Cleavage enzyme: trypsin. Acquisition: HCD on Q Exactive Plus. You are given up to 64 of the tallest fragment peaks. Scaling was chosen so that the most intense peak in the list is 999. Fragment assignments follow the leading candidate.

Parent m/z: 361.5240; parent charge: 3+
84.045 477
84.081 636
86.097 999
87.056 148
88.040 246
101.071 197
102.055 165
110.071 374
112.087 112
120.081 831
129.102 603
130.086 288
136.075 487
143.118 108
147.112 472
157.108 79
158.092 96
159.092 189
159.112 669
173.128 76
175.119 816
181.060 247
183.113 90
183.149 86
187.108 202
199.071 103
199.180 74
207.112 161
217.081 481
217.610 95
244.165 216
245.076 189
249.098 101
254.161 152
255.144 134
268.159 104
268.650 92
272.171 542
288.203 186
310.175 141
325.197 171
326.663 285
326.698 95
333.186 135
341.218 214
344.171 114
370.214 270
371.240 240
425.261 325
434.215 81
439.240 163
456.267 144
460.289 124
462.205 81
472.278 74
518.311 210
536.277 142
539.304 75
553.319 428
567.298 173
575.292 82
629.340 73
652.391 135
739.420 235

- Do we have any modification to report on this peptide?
  The answer is no.

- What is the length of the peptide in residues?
  9 residues.

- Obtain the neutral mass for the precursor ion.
  1081.550 Da, from (m/z − 1.00728) × 3.

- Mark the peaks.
  immonium L/I at 86.10, y1+ at 175.12, a2+ at 217.08, immonium E-H2O at 84.05, y4+ at 553.32, immonium H at 110.07, y3+ at 425.26, y6++ at 370.21, a1+ at 88.04, y6+ at 739.42, immonium Q at 101.07, b2+ at 245.08, y2+ at 288.20, immonium E at 102.06, y5+ at 652.39, immonium R-NH3 at 112.09, y1-NH3+ at 158.09, y5++ at 326.70, y4-NH3++ at 268.65, y1-H2O+ at 157.11

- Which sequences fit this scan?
  DEVSVQHIR, firm, 99%
Probable second peptide in the scan: RPANQFVPR, charge 3, m/z 362.21; its peaks: b2+ at 254.16, y2+ at 272.17, b3+ at 325.20, y3+ at 371.24, b4+ at 439.24, y4+ at 518.31, b5+ at 567.30